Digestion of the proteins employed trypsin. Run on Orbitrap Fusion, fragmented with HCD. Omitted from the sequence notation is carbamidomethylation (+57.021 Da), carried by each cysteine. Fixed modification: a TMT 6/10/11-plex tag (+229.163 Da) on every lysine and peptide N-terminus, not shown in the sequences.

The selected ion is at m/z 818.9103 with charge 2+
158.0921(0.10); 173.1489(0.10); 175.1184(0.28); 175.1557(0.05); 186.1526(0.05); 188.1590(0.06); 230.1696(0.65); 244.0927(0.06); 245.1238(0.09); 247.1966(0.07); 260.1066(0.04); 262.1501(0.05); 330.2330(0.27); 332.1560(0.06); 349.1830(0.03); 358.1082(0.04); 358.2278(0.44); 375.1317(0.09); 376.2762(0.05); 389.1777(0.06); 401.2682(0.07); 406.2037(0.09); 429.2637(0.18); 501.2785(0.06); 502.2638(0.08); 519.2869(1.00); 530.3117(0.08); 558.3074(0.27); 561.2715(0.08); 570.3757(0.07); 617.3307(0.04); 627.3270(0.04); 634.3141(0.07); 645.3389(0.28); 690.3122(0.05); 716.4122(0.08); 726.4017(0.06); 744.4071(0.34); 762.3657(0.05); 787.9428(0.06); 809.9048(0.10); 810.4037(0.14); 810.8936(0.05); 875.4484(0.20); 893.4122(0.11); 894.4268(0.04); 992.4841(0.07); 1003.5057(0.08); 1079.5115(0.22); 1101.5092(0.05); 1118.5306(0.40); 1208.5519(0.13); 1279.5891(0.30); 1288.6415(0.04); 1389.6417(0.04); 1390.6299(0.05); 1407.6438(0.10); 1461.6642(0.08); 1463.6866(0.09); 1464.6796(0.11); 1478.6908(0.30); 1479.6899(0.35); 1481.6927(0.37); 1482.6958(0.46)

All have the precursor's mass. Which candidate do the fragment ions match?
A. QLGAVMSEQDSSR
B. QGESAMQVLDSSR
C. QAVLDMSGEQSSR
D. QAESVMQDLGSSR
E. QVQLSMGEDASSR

Answer: D (QAESVMQDLGSSR).

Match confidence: 99%
Fragment ions: 158.0921 (y1-NH3); 175.1184 (y1); 230.1696 (whole tag); 244.0927 (int QD); 245.1238 (y2-NH3); 260.1066 (int MQ); 262.1501 (y2); 330.2330 (a1); 332.1560 (y3-NH3); 349.1830 (y3); 358.2278 (b1); 375.1317 (int MQD); 389.1777 (y4-NH3); 401.2682 (a2); 406.2037 (y4); 429.2637 (b2); 501.2785 (y5-H2O); 502.2638 (y5-NH3); 519.2869 (y5); 530.3117 (a3); 558.3074 (b3); 627.3270 (b4-H2O); 634.3141 (y6); 645.3389 (b4); 716.4122 (a5); 726.4017 (b5-H2O); 744.4071 (b5); 762.3657 (y7); 809.9048 (precursor-H2O++); 810.4037 (precursor-NH3++); 875.4484 (b6); 893.4122 (y8); 992.4841 (y9); 1003.5057 (b7); 1079.5115 (y10); 1101.5092 (b8-NH3); 1118.5306 (b8); 1208.5519 (y11); 1279.5891 (y12); 1288.6415 (b10)